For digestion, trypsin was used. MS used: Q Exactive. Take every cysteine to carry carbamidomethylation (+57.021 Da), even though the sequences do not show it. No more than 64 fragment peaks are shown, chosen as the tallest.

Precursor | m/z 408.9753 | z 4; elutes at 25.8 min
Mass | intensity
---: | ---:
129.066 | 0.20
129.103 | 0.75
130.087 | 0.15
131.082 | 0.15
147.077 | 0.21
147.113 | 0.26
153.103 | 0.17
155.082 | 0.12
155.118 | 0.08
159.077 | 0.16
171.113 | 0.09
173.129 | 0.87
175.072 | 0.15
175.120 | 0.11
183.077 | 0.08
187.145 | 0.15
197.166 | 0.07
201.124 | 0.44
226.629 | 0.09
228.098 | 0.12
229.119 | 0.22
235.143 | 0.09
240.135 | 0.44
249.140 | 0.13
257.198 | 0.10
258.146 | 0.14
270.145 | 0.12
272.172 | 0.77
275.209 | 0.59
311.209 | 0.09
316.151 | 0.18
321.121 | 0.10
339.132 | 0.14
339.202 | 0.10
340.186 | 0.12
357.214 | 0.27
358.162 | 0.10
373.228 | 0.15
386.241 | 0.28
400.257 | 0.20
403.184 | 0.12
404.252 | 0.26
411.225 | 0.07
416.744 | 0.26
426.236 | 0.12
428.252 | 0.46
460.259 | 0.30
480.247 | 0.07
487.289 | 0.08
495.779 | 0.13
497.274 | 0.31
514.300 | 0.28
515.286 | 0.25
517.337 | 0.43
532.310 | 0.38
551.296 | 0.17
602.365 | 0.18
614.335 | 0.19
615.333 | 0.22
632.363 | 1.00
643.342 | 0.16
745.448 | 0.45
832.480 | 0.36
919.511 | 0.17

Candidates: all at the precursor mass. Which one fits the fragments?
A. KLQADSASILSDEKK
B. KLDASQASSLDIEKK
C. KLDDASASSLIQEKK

B = KLDASQASSLDIEKK. b and y ions matched: 11 for A, 17 for B and 8 for C.

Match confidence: 99%
Fragment ions: {"129.103": "y1-18", "130.087": "y1-17", "131.082": "int. AS-28", "147.077": "int. SS-28", "147.113": "y1", "159.077": "int. AS", "173.129": "int. SL-28", "175.072": "int. SS", "201.124": "int. SL", "229.119": "int. LD", "249.140": "b5-18^2", "257.198": "y2-18", "258.146": "b5^2", "275.209": "y2", "316.151": "int. SLD", "339.202": "b3-18", "340.186": "b3-17", "357.214": "b3", "358.162": "int. DIE", "373.228": "y6^2", "386.241": "y3-18", "400.257": "a4", "403.184": "int. SSLD", "404.252": "y3", "411.225": "b4-17", "416.744": "y7^2", "428.252": "b4", "460.259": "y8^2", "487.289": "a5", "495.779": "y9^2", "497.274": "b5-18", "515.286": "b5", "517.337": "y4", "551.296": "y10-17^2", "632.363": "y5", "643.342": "b6", "745.448": "y6", "832.480": "y7", "919.511": "y8"}